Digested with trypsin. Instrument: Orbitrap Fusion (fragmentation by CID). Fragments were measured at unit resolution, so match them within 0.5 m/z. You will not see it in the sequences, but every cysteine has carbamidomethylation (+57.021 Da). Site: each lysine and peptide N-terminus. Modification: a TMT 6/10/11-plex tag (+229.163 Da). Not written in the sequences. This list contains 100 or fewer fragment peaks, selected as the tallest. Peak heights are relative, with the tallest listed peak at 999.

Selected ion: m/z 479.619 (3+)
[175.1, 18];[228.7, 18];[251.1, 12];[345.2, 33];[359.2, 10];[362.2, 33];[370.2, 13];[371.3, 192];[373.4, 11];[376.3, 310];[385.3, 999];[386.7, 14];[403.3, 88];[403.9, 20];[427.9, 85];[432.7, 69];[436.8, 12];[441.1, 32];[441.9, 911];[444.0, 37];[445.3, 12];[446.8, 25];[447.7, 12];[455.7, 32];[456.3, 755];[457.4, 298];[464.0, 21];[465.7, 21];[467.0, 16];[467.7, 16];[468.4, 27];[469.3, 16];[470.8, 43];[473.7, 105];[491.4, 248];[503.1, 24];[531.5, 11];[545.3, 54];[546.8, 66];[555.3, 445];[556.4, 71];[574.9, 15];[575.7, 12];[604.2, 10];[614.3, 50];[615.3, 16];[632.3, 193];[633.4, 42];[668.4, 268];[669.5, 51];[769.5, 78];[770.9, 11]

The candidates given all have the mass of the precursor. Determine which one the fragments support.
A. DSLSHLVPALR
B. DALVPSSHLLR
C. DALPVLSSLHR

A, peptide DSLSHLVPALR. Matches among the b and y ions: 18 for A, 5 for B and 4 for C.

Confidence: 99%
What each peak is: b(5)++ 385.3; b(6)++ 441.9; y(4) 456.3; y(5) 555.3; b(5)-H2O++ 376.3; y(4) iso1 457.4; y(6) 668.4; b(7)++ 491.4; b(4) 632.3; precursor-H2O+++ 473.7; y(7)++ 403.3; b(5) 769.5; y(5) iso1 556.4; b(6)-H2O++ 432.7; y(10)++ 546.8; b(3) 545.3; y(6) iso1 669.5; b(4)-H2O 614.3; b(4) iso1 633.4; b(1) 345.2; y(8)++ 446.8; b(4)-H2O iso1 615.3